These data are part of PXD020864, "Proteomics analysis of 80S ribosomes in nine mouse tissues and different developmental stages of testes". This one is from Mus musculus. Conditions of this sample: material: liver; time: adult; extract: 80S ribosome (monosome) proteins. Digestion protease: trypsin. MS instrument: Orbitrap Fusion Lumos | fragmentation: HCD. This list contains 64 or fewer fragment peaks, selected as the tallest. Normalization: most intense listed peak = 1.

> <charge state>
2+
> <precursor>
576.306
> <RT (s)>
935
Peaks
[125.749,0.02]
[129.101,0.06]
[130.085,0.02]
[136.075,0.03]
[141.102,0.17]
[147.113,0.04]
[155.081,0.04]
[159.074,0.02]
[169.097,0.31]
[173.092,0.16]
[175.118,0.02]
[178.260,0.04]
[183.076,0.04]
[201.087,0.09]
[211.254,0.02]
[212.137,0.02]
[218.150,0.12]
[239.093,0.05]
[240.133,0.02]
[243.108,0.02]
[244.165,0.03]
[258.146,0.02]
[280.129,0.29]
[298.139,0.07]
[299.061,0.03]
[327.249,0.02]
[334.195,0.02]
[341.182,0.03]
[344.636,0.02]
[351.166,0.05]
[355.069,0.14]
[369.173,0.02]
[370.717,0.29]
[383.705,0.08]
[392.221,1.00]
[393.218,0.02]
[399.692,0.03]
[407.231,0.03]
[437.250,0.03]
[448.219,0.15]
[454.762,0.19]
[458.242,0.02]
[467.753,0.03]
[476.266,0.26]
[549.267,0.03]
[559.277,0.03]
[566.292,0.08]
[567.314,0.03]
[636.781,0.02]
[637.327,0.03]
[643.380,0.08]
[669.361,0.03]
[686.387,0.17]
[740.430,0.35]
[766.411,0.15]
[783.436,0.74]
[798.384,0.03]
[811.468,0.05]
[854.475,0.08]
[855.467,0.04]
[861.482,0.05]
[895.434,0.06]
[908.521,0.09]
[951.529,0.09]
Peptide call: EAPAPPK[+43.0058]AEAK [90%]
Theoretical neutral mass: 1150.5982 Da
Bond coverage: 6 of 10
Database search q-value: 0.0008
Source protein: Large ribosomal subunit protein uL23 (Rpl23a, P62751)
Observed mass: 1150.597 Da
Stretches of unproven order: E1-A2, P6-E9
Interpreted peaks:
129.101,y(1)-H2O
130.085,y(1)-NH3
141.102,internal-AP-CO
147.113,y(1)
169.097,internal-AP
173.092,a(2)
183.076,b(2)-H2O
201.087,b(2)
218.150,y(2)
240.133,internal-APA
280.129,b(3)-H2O
298.139,b(3)
341.182,a(4)
351.166,b(4)-H2O
369.173,b(4)
383.705,y(7)-NH3 2+
392.221,y(7) 2+
437.250,internal-APPK[+43.0058]
448.219,b(5)-H2O
467.753,y(9)-NH3 2+
476.266,y(9) 2+
566.292,internal-PPK[+43.0058]AE
637.327,internal-PPK[+43.0058]AEA
669.361,y(6)-NH3
686.387,y(6)
766.411,y(7)-NH3
783.436,y(7)
854.475,y(8)
951.529,y(9)